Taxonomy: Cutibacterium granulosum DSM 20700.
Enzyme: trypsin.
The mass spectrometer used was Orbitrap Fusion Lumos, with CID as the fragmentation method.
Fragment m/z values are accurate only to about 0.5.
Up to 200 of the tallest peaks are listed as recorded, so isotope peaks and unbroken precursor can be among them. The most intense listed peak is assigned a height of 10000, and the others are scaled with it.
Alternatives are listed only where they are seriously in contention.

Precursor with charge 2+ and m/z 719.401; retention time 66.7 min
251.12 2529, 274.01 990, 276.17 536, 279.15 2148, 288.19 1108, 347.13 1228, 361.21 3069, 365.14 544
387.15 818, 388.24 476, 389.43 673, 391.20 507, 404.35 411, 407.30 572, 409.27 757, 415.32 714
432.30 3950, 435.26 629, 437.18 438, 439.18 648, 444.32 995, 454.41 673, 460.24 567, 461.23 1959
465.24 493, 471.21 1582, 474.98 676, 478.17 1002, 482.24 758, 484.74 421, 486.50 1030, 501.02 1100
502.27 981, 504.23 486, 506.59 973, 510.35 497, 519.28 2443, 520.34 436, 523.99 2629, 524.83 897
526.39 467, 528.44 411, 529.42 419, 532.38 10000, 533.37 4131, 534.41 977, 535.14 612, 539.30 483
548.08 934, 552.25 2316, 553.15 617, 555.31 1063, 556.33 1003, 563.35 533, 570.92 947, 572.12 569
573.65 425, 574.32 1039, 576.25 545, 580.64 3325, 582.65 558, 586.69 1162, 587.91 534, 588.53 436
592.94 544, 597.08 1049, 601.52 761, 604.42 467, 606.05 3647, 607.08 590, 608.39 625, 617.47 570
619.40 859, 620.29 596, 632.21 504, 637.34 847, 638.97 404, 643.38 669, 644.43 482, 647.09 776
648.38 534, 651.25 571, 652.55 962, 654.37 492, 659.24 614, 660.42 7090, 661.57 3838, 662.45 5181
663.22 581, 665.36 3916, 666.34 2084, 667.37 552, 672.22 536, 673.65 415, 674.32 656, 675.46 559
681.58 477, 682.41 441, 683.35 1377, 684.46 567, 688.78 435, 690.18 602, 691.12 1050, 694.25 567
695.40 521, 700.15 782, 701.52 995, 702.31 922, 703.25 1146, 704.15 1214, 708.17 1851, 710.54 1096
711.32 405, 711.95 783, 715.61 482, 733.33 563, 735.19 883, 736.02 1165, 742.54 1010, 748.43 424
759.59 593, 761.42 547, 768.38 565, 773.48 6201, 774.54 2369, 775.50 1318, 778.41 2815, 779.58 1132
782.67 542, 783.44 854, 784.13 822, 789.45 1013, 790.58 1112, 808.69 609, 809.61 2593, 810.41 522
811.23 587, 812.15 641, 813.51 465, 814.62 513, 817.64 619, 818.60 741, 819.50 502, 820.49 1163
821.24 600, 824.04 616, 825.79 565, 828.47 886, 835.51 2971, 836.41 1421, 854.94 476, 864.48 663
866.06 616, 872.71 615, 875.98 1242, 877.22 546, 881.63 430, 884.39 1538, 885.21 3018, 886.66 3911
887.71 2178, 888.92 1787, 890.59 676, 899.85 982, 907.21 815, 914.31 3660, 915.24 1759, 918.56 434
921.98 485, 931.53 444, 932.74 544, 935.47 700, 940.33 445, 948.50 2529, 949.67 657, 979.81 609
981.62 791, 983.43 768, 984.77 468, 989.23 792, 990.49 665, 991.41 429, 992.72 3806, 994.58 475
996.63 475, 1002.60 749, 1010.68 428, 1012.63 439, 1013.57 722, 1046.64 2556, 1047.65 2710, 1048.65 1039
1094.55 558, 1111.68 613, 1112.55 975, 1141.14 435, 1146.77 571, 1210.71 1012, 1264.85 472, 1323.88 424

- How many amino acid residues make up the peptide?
  11 amino acid residues.

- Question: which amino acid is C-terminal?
  Arginine (R)

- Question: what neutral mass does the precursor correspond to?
  Take the m/z, subtract 1.00728, multiply what remains by 2, and you get 1436.787 Da.

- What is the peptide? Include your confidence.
  DYIC[Carbamidomethyl]LIKPFLR, 99%

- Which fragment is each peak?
  288.19 [y2]; 435.26 [y3]; 532.38 [y4]; 660.42 [y5]; 773.48 [y6]; 886.66 [y7]; 1046.64 [y8]; 523.99 [y8++]; 580.64 [y9++]; 279.15 [b2]; 552.25 [b4]; 665.36 [b5]; 778.41 [b6]; 643.38 [y5-NH3]; 251.12 [a2]; 637.34 [a5]; 710.54 [prec-H2O++]; 533.37 [y4 isotope]; 553.15 [b4 isotope]; 661.57 [y5 isotope]; 666.34 [b5 isotope]; 774.54 [y6 isotope]; 779.58 [b6 isotope]; 887.71 [y7 isotope]